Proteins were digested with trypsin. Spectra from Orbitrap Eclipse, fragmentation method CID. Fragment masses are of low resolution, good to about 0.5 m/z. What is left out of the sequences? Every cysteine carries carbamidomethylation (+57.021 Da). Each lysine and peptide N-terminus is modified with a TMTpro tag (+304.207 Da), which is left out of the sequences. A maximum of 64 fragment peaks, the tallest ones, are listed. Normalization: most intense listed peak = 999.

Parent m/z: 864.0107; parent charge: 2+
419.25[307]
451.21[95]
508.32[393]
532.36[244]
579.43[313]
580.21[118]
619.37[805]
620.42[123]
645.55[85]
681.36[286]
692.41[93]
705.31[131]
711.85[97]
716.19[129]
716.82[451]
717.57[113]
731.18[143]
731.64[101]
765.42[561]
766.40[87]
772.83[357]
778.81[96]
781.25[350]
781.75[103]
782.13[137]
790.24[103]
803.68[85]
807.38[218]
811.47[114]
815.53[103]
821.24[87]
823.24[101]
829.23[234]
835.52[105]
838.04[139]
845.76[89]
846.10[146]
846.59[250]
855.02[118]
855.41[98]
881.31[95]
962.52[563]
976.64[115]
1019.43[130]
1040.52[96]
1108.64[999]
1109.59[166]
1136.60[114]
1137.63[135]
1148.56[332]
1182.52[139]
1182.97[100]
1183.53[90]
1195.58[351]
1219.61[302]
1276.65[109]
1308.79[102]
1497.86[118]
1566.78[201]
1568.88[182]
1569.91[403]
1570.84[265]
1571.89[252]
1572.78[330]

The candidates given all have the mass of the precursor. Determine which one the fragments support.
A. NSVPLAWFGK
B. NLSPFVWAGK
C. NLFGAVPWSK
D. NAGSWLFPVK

Option B. Series b and y, matched ions: 7 for A, 15 for B, 8 for C and 5 for D.

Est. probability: 99%
Fragment ions:
y1+	451.21
y2+	508.32
y3+	579.43
y4+	765.42
y7+	1108.64
y8+	1195.58
y9+	1308.79
b1+	419.25
b2+	532.36
b3+	619.37
b6+	962.52
b7+	1148.56
b8+	1219.61
b9+	1276.65
a5+	835.52
precursor-H2O++	855.02
b3+ 13C	620.42
y4+ 13C	766.40
y7+ 13C	1109.59